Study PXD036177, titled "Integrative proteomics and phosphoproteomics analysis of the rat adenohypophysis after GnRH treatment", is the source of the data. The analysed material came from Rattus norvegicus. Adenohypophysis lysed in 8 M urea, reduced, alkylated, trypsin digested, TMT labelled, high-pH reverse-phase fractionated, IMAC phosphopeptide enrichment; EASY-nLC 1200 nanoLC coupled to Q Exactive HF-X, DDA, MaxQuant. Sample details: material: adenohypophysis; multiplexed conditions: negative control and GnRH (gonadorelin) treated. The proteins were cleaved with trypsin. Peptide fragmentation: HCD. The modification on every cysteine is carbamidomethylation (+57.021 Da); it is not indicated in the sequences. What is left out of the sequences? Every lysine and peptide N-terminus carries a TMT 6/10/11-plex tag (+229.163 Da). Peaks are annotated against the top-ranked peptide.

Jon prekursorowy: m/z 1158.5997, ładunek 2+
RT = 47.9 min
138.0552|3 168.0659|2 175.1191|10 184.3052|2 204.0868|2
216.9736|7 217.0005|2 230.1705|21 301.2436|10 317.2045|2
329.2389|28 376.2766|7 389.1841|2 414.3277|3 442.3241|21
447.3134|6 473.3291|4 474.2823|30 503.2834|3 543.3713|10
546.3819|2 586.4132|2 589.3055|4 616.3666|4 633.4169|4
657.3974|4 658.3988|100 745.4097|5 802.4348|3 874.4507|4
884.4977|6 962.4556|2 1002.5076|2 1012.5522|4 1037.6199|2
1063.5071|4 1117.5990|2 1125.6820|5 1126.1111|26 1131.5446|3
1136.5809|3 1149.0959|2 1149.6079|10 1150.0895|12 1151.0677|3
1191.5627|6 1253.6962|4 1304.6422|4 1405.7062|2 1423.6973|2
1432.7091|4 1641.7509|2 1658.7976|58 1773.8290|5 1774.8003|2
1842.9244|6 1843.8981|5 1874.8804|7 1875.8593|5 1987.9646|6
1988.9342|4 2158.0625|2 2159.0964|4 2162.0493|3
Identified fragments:
y1 +R 175.1191
y3 +WL 474.2823
y4 +D 589.3055
y6 +NV 802.4348
y7 +C 962.4556
y8 +T 1063.5071
y9 +Q 1191.5627
y10 +L 1304.6422
y11 +Q 1432.7091
y13 +PE 1658.7976
y14 +D 1773.8290
y15 +T 1874.8804
y16 +I 1987.9646
b1 +V 329.2389
b2 +I 442.3241
b3 +T 543.3713
b4 +D 658.3988
b6 +PE 884.4977
b7 +Q 1012.5522
b9 +LQ 1253.6962
b14 1842.9244
a1 301.2436
a2 414.3277
prec-H2O 2+ 1149.6079
prec-NH3 2+ 1150.0895
tag ion 230.1705
Candidates, best first:
- VITDPEQLQTCNVDWLR, 0.99
Monoisotopic mass: 2315.1783 Da; Bond coverage: 13 of 16; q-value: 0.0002; Order not shown by the fragments: P5-E6, N12-V13, W15-L16